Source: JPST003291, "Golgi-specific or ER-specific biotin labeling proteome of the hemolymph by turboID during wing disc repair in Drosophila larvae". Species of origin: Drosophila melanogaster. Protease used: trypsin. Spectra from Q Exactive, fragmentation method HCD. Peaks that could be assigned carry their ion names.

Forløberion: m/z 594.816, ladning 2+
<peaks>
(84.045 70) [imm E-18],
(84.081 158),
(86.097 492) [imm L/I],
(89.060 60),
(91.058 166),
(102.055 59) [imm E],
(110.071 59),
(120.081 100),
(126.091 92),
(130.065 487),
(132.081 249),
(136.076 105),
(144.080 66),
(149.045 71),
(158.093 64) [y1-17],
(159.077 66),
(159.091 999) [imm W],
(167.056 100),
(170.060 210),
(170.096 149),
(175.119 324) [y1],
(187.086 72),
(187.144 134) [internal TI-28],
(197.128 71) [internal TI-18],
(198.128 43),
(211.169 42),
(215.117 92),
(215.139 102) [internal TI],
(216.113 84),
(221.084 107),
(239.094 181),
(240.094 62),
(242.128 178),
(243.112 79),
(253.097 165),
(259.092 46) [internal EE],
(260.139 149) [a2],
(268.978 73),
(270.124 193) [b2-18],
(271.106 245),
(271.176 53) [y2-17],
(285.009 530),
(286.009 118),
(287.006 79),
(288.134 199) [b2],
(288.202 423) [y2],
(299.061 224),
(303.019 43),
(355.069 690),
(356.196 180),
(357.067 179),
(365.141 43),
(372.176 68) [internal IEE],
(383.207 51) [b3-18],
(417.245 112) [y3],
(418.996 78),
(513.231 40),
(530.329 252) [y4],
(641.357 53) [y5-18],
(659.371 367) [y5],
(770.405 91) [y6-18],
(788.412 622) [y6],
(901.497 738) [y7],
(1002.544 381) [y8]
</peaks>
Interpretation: WTIEELELR, 0.99
PTMs: none
Elemental formula: C54H85N13O17
Monoisotopic mass: 1187.6186 Da
Explained intensity: 51%
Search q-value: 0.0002
Measured neutral mass: 1187.617 Da
Residues the ladder does not order: none